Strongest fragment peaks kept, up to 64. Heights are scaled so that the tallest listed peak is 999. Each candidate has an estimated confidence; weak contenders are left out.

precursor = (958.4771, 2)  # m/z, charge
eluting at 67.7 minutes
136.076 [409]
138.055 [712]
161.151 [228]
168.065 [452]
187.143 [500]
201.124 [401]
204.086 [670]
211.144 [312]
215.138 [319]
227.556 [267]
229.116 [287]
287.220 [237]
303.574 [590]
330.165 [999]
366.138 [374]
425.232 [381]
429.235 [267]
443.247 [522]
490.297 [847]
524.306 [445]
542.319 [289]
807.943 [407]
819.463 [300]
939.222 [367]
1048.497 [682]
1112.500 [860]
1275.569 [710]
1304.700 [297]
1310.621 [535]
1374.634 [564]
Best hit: TIDLVVYGDVNGFSAM[+15.9949]AK [fairly high, 90%]
Mods: oxidation on M16
Molecular formula: C85H134N20O28S
Calculated mass: 1914.9397 Da
Precursor error: -0.0 ppm
Intensity explained: 52%
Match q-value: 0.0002
Source protein: Alpha-aminoadipic semialdehyde synthase, mitochondrial (AASS, A8E657)
Residues: 855-872
Species: Bos taurus
Fragment annotation:
m/z 136.076: Y immonium
m/z 187.143: a(2)
m/z 201.124: y(2)-NH3
m/z 215.138: b(2)
m/z 229.116: int(ID)
m/z 330.165: b(3)
m/z 425.232: b(4)-H2O
m/z 443.247: b(4)
m/z 524.306: b(5)-H2O
m/z 542.319: b(5)
m/z 1048.497: y(11)-CH4SO
m/z 1112.500: y(11)
m/z 1275.569: y(12)
m/z 1374.634: y(13)

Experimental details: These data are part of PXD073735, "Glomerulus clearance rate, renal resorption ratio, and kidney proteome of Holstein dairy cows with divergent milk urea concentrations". The biological material was derived from Bos taurus. Proteolysis: trypsin. Spectrometer: Q Exactive HF.